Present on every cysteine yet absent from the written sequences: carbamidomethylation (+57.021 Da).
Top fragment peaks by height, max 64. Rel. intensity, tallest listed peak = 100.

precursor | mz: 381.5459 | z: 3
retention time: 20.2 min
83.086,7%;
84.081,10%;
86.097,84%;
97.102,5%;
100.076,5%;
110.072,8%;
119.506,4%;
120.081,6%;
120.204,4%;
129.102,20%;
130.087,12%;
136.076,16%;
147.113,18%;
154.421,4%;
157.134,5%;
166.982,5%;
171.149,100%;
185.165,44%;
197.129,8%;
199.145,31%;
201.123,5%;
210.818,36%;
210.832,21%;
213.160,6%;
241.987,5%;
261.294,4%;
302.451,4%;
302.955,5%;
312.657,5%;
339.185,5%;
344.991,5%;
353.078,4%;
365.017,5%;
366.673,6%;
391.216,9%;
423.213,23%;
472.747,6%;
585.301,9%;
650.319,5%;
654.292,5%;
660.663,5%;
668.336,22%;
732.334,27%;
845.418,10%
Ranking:
1) VVVLM[Oxidation]EHTAK (prob. 99%)
Modified residues: oxidation on M5
Mass error: -0.6 ppm
From protein: CoA transferase subunit B (H16_A1332, Q0KBZ9)
Residues whose order the peaks leave open: E6-A9
Peak identities: y1 = 147.113; y5 = 585.301; y6 = 732.334; y6(2+) = 366.673; y7 = 845.418; y7(2+) = 423.213; y8(2+) = 472.747; b2 = 199.145; y1-18 = 129.102; y1-17 = 130.087; y2-17 = 201.123; y6-64 = 668.336; y7-64(2+) = 391.216; a2 = 171.149; internal-VL-28 = 185.165; internal-VL = 213.160; immonium K-17 = 84.081; immonium L/I = 86.097; immonium H = 110.072

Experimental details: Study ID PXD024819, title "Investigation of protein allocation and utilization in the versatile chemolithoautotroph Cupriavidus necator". The sample was taken from Cupriavidus necator H16. Experimental condition: strain: H16 (DSM 428); genome: GCA_000009285.2; material: whole cells; setting: chemostat steady state; medium: minimal medium, ammonium limitation (fructose carbon source); dilution rate: 0.25 per hour. The protein sample was treated with trypsin for digestion. Spectra were acquired by HCD fragmentation; the instrument was Q Exactive HF.